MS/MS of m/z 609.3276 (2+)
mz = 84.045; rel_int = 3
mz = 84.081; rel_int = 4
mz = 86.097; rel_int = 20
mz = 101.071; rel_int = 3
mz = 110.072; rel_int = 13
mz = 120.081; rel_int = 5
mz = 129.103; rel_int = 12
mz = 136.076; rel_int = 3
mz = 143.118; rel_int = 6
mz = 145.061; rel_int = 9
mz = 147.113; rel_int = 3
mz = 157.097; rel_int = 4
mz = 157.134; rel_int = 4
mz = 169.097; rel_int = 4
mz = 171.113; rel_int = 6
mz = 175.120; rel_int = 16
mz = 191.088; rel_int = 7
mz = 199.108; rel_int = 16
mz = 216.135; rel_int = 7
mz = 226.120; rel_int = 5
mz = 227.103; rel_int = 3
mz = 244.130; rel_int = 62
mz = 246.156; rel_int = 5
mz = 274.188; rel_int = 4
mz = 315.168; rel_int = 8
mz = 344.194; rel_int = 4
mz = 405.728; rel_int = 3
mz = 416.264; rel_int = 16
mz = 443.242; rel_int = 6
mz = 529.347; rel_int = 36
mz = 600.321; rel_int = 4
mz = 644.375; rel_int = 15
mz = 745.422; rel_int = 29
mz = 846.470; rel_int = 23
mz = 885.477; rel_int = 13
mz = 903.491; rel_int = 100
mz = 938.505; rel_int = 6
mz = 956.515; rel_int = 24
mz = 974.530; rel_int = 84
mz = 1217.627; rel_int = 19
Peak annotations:
86.097: Imm-L/I
129.103: GV-28 internal
143.118: VA-28 internal
145.061: b2
157.097: GV internal
171.113: VA internal
175.120: y1
216.135: a3
226.120: b3-18
244.130: b3
246.156: y2
315.168: b4
416.264: y4
443.242: y9-18(2+)
529.347: y5
600.321: precursor-18(2+)
644.375: y6
745.422: y7
846.470: y8
885.477: y9-18
903.491: y9
956.515: y10-18
974.530: y10
First choice: SGVAGTTDLGLAR (0.99)
PTMs: none
Chemical formula: C50H88N16O19
Precursor mass error: -0.4 ppm
Explained intensity: 83%
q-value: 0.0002
Neutral mass: 1216.641 Da

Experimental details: Biological source: Streptomyces rimosus subsp. rimosus. Sample conditions: material: cells. The proteins had been digested by trypsin. Acquisition was done on Q Exactive HF. Fragment peaks have been charge-reduced to 1+ wherever their charge could be determined.